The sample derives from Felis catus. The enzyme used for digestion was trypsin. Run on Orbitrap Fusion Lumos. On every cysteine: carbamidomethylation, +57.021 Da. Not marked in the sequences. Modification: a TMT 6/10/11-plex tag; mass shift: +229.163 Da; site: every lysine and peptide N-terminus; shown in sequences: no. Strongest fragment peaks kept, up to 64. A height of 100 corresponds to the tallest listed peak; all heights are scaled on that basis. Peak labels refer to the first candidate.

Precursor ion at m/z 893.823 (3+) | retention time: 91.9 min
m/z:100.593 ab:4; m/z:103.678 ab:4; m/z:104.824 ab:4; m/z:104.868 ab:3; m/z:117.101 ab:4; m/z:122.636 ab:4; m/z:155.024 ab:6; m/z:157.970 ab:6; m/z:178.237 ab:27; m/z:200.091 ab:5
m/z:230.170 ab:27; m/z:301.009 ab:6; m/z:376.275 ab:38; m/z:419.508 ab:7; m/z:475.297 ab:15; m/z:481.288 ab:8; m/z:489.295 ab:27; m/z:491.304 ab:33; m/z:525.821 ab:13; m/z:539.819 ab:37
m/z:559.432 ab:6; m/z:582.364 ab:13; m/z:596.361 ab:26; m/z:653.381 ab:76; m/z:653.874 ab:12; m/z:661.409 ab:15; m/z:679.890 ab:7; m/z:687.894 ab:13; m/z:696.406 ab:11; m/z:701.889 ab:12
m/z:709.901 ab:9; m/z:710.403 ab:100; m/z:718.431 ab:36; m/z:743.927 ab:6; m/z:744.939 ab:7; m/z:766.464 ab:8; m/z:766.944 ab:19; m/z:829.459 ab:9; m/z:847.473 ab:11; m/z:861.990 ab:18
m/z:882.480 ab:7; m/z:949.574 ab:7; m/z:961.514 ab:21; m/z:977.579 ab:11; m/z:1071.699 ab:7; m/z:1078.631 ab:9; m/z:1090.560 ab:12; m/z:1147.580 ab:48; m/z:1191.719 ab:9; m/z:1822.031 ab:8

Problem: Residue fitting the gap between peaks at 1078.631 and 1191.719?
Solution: Delta = 113.088; match: leucine or isoleucine (L/I) (residue mass 113.084).

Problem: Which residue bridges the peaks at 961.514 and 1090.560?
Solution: The gap amounts to 129.046; the matching residue is glutamate (E) at residue mass 129.043.

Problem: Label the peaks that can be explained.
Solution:
376.275 y1 +K
491.304 y2 +D
661.409 y4 +GI
718.431 y5 +G
847.473 y6 +E
961.514 y7 +N
1090.560 y8 +E
1147.580 y9 +G
977.579 b4
489.295 b4²⁺
1078.631 b5 +T
539.819 b5²⁺
1191.719 b6 +L
596.361 b6²⁺
653.381 b7²⁺ +N
710.403 b8²⁺ +N
766.944 b9²⁺ +I
829.459 y6-H2O
701.889 b8-NH3²⁺
559.432 a1
230.170 tag ion

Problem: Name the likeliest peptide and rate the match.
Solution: KFNETLNNIGENEGGIDK, high